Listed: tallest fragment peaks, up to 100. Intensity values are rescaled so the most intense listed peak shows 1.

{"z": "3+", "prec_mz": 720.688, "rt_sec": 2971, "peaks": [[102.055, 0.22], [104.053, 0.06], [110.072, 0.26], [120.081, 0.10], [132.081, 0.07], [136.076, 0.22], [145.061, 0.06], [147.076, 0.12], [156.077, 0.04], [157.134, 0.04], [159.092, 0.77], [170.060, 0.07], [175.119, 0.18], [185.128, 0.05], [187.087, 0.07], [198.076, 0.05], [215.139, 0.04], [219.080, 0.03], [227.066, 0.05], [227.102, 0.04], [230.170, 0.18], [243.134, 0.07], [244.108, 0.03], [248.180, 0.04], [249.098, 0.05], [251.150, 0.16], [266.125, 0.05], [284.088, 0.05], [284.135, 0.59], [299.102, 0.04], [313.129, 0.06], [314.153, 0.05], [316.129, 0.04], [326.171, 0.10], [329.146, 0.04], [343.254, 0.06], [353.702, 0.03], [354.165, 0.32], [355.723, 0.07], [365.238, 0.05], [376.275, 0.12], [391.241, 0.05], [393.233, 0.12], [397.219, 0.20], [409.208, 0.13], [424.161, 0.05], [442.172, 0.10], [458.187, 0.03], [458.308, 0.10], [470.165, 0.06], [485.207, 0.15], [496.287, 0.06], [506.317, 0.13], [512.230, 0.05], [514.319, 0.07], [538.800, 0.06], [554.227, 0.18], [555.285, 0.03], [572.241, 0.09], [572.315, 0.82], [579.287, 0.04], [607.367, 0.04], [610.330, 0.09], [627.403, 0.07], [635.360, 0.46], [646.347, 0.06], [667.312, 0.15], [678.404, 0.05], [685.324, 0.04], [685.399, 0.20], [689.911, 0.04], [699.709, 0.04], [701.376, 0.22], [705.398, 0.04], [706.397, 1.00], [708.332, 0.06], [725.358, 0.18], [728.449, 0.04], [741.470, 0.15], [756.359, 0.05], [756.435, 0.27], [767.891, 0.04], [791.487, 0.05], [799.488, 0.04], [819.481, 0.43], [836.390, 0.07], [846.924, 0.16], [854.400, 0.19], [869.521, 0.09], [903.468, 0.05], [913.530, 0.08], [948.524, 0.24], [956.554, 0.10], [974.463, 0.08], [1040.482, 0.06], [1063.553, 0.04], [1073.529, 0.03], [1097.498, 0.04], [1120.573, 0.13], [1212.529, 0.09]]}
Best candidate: [TMT6plex]-YLEALEN[Deamidated]GWEDNVLHQ
P(correct): 0.99
Other contenders: none close
Molecular formula: C94[13C]4H143N22[15N]O32
Calculated monoisotopic mass: 2159.0374 Da
Matched intensity: 54%
Bonds covered: 15 of 15
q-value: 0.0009
From protein: ABC transporter substrate-binding protein (E8L03_02155, A0ABX6NB33)
Protein positions: 438-453
Precursor neutral mass: 2159.042 Da
Peak identities: 706.397 = b4; 159.092 = immonium W; 284.135 = y2; 635.360 = b3; 819.481 = b5; 110.072 = immonium H; 948.524 = b6; 102.055 = immonium E; 136.076 = immonium Y; 397.219 = y3; 854.400 = y7; 725.358 = y6; 230.170 = cleaved tag; 251.150 = internal LH; 506.317 = b2; 1120.573 = b8; 393.233 = b1; 147.076 = y1; 610.330 = y5; 1212.529 = y10; 836.390 = y7-H2O; 243.134 = internal LE; 708.332 = y6-NH3; 1040.482 = y8; 496.287 = y4; 185.128 = internal AL; 791.487 = a5; 266.125 = y2-H2O; 678.404 = a4; 512.230 = y8-NH3²⁺; 365.238 = a1; 329.146 = internal DNV; 157.134 = internal AL-CO; 1097.498 = y9; 1063.553 = b7; 607.367 = a3; 316.129 = internal WE; 215.139 = internal LE-CO; 244.108 = internal GW; 458.187 = internal EDNV

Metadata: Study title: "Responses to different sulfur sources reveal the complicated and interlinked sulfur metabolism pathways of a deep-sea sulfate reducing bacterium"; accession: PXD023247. Taxonomy: Oceanidesulfovibrio marinus. Digestion protease: trypsin. Instrument: Q Exactive Plus (fragmentation by HCD).